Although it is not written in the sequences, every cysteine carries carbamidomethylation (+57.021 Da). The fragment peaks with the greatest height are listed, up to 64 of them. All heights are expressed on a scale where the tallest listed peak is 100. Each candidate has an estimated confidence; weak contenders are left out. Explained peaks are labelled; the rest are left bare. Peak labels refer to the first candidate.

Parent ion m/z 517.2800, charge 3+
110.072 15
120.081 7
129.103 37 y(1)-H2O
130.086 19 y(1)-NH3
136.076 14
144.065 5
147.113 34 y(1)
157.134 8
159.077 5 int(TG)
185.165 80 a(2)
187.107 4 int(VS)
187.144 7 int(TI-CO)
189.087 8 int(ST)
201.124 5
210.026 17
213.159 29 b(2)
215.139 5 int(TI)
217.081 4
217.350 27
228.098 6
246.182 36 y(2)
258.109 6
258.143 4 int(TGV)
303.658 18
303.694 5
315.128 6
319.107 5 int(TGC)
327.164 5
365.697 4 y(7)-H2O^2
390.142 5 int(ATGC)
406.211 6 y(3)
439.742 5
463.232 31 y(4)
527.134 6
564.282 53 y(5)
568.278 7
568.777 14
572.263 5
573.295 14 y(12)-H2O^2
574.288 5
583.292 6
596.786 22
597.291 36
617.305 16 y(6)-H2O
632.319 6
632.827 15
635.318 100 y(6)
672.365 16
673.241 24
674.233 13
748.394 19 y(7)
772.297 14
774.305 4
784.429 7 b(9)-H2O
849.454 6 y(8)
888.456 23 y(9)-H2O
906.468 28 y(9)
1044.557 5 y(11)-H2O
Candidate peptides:
#1 LVSSTGVGTIATGCVK	99%
Matched intensity: 63%
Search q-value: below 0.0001

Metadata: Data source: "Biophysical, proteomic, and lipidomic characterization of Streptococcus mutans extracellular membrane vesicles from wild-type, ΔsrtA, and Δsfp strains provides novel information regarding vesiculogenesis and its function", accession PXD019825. Organism: Streptococcus mutans serotype C. Conditions of this sample: material: cytoplasmic membrane; medium: Terleckyj defined medium; genotype: wild type. Digest: trypsin. Tandem mass spectra were obtained on Q Exactive HF.